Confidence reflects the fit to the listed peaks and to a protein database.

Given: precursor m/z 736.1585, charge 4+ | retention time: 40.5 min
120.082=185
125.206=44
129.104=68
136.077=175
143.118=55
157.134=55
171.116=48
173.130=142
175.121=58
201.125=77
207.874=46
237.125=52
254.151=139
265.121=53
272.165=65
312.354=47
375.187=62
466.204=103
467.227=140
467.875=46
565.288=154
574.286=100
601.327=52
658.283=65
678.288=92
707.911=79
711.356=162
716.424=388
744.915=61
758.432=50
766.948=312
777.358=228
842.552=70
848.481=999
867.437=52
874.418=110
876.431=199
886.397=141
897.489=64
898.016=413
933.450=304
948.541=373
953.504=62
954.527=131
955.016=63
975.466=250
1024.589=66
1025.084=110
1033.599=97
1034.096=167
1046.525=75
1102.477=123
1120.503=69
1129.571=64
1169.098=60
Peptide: AAAHDPDVVGLTVYTPTLYDALILTRR - 0.90
Modified residues: none
Calculated monoisotopic mass: 2940.5709 Da
Precursor error: +11.5 ppm
Bond coverage: 11 of 26
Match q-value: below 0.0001
Protein match: Uncharacterized protein (C3Y92_20275, A0A4P6HTT8)
Position in protein: 69-95
Residues whose order the peaks leave open: A1-D5, P6-D7, P16-R26
Annotated peaks:
mz,ion
175.121,y(1)
716.424,y(12)(2+)
766.948,y(13)(2+)
848.481,y(14)(2+)
898.016,y(15)(2+)
948.541,y(16)(2+)
1033.599,y(18)(2+)
466.204,b(5)
678.288,b(7)
777.358,b(8)
876.431,b(9)
933.450,b(10)
467.227,b(10)(2+)
1046.525,b(11)
707.911,y(12)-NH3(2+)
758.432,y(13)-NH3(2+)
1024.589,y(18)-H2O(2+)
1025.084,y(18)-NH3(2+)
1129.571,b(12)-H2O
565.288,b(12)-H2O(2+)
173.130,int(TV-CO)
201.125,int(TV)
237.125,int(YT-CO)
265.121,int(YT)
136.077,immonium Y
1034.096,y(18)(2+) iso1
Another precursor seems to contribute: EREDQIDFSITYFMTGQK [z=3] - b(5) 658.283, y(6) 711.356, y(7) 874.418, b(7) 886.397, y(8) 975.466, b(9) 1120.503

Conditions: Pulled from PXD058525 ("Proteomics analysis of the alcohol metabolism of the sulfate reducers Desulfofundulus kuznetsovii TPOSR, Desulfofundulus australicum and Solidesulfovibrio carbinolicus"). Sample details: material: cells; genotype: wild type; treatment: electron donor: ethanol; dose: 20 mM; medium: sulfate basal medium with cobalt and vitamin B12; time: mid-exponential phase. Proteins were cut into peptides with trypsin. Which instrument and fragmentation? Orbitrap Exploris 480 and HCD.